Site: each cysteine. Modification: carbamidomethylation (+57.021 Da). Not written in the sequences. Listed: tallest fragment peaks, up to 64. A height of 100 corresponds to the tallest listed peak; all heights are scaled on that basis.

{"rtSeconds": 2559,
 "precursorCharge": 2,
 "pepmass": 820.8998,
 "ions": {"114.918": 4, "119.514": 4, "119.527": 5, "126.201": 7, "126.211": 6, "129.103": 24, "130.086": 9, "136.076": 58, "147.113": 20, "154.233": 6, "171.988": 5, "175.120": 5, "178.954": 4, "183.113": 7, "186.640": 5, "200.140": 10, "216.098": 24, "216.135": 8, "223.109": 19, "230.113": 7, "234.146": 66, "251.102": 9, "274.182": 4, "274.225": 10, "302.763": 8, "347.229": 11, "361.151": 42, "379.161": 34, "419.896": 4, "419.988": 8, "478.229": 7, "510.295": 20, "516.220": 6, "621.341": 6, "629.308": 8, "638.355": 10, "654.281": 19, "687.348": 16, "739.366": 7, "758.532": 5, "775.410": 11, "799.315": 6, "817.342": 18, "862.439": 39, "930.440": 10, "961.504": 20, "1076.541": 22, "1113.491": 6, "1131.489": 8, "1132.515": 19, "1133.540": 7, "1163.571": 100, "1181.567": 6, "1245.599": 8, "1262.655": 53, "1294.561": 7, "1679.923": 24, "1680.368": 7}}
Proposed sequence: YSQVSDVSHQYISK
Reliability: 99%
Alternative assignments: nothing close
PTMs: none; Formula: C72H109N19O25; Theoretical neutral mass: 1639.7842 Da; Intensity explained: 73%; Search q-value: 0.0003; Protein's organism: Drosophila melanogaster; Residues whose order the peaks leave open: none
Labelled peaks:
y1 147.113
y2 234.146
y3 347.229
y4 510.295
y5 638.355
y6 775.410
y7 862.439
y8 961.504
y9 1076.541
y10 1163.571
y11 1262.655
y13^2 739.366
b2 251.102
b3 379.161
b4 478.229
b10 1131.489
b11 1294.561
y1-18 129.103
y1-17 130.086
y2-18 216.135
y11-17 1245.599
y12-17^2 687.348
b3-18 361.151
b10-18 1113.491
a2 223.109
int. SQ 216.098
int. SHQY 516.220
Y immonium 136.076

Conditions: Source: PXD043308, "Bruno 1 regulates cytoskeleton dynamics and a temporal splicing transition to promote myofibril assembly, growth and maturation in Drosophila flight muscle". organism=Drosophila melanogaster. Recorded for this sample: material: flight muscle. Enzyme used for proteolysis: trypsin. The measurements used Q Exactive HF as the mass spectrometer and HCD for fragmentation.